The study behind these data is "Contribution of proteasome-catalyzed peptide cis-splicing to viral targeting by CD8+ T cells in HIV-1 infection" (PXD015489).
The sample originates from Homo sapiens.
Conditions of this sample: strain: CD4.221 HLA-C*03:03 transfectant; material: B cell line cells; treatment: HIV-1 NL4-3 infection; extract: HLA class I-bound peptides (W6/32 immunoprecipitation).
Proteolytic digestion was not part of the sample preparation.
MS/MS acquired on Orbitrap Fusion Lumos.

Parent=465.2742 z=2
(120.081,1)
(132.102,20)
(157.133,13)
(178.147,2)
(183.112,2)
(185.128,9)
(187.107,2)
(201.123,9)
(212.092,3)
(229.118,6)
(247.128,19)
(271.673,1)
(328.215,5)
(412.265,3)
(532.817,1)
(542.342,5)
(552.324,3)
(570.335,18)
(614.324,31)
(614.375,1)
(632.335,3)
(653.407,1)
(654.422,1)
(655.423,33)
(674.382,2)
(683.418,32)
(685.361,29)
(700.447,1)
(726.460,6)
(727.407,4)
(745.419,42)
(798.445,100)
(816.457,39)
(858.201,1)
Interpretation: LAARASLDL
Chance of being right: 0.99
Calculated monoisotopic mass: 928.5342 Da | Bonds covered: 7 of 8 | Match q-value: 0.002 | From protein: Mitochondrial cardiolipin hydrolase (PLD6, Q8N2A8) | Species: Homo sapiens | Residues the ladder does not order: A5-S6
Marked peaks:
ion	m/z
y1	132.102
y2	247.128
y6	674.382
y7	745.419
y8	816.457
b2	185.128
b4	412.265
b6	570.335
b7	683.418
b8	798.445
y2-H2O	229.118
y7-H2O	727.407
b6-H2O	552.324
a2	157.133
a6	542.342
a7	655.423
internal-SL-H2O	183.112
internal-SL	201.123